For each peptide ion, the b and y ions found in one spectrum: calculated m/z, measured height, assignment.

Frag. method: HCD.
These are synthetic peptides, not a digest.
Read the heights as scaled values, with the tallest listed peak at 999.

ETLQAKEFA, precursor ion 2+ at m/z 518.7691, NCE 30
231.098=300 [b2+]
237.123=350 [y2+]
347.182=75 [y6++]
366.166=50 [y3+]
403.724=250 [y7++]
472.240=50 [b4+]
494.261=400 [y4+]
543.277=50 [b5+]
565.298=999 [y5+]
671.372=25 [b6+]
693.357=599 [y6+]
800.415=250 [b7+]
806.441=375 [y7+]
907.488=25 [y8+]
947.483=50 [b8+]

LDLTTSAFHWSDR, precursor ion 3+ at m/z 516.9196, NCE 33
175.119=380 [y1+]
229.118=939 [b2+]
290.146=60 [y2+]
342.202=70 [b3+]
350.662=330 [y5++]
377.178=310 [y3+]
424.196=210 [y6++]
459.714=200 [y7++]
503.230=549 [y8++]
553.754=949 [y9++]
563.257=879 [y4+]
604.278=999 [y10++]
630.306=20 [b11++]
660.820=470 [y11++]
687.820=20 [b12++]
700.316=929 [y5+]
718.334=360 [y12++]
847.385=629 [y6+]
918.422=390 [y7+]
1005.454=649 [y8+]
1106.501=460 [y9+]
1207.549=180 [y10+]

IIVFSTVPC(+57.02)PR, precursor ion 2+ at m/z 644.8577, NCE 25
227.175=759 [b2+]
272.172=30 [y2+]
326.244=360 [b3+]
432.202=20 [y3+]
473.312=70 [b4+]
482.239=20 [y8++]
529.255=999 [y4+]
531.774=50 [y9++]
560.344=40 [b5+]
628.324=220 [y5+]
661.392=40 [b6+]
729.371=300 [y6+]
760.460=40 [b7+]
816.403=599 [y7+]
963.472=839 [y8+]
1062.540=639 [y9+]

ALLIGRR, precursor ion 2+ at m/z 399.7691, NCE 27
175.119=699 [y1+]
185.128=959 [b2+]
251.166=210 [y4++]
298.213=490 [b3+]
307.708=999 [y5++]
331.220=30 [y2+]
364.250=539 [y6++]
388.242=549 [y3+]
411.297=40 [b4+]
501.326=500 [y4+]
614.410=400 [y5+]
624.419=200 [b6+]
727.494=10 [y6+]

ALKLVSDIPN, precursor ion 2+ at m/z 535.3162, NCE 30
133.061=20 [y1+]
185.128=10 [b2+]
230.114=999 [y2+]
313.223=10 [b3+]
343.198=10 [y3+]
426.307=50 [b4+]
525.376=50 [b5+]
727.435=110 [b7+]
840.519=160 [b8+]
885.504=20 [y8+]

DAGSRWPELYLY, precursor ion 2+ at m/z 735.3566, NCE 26
182.081=130 [y1+]
187.071=20 [b2+]
295.165=480 [y2+]
450.204=30 [b8++]
458.229=60 [y3+]
487.226=50 [b5+]
506.746=270 [b9++]
571.313=10 [y4+]
588.278=539 [b10++]
644.820=200 [b11++]
673.305=90 [b6+]
797.408=40 [y6+]
899.401=150 [b8+]
983.487=20 [y7+]
1012.485=599 [b9+]
1139.588=10 [y8+]
1175.548=999 [b10+]
1283.642=20 [y10+]
1288.632=120 [b11+]

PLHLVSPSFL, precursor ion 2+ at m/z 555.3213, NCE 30
132.102=619 [y1+]
211.144=40 [b2+]
279.170=999 [y2+]
324.197=50 [b6++]
348.203=330 [b3+]
366.202=30 [y3+]
372.724=230 [b7++]
416.240=240 [b8++]
461.287=569 [b4+]
463.255=330 [y4+]
489.774=50 [b9++]
550.287=230 [y5+]
560.355=889 [b5+]
647.388=909 [b6+]
744.440=70 [b7+]
831.472=969 [b8+]
978.541=360 [b9+]

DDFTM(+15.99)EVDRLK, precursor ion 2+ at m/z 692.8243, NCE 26
147.113=220 [y1+]
231.061=140 [b2+]
260.197=100 [y2+]
378.130=240 [b3+]
416.298=400 [y3+]
453.739=100 [y7++]
479.177=200 [b4+]
504.263=440 [y8++]
531.325=280 [y4+]
563.229=220 [b9++]
577.797=999 [y9++]
626.213=60 [b5+]
630.393=300 [y5+]
635.311=519 [y10++]
755.255=100 [b6+]
759.436=400 [y6+]
854.324=60 [b7+]
906.471=400 [y7+]
969.351=80 [b8+]
1007.519=320 [y8+]
1125.452=160 [b9+]
1238.536=160 [b10+]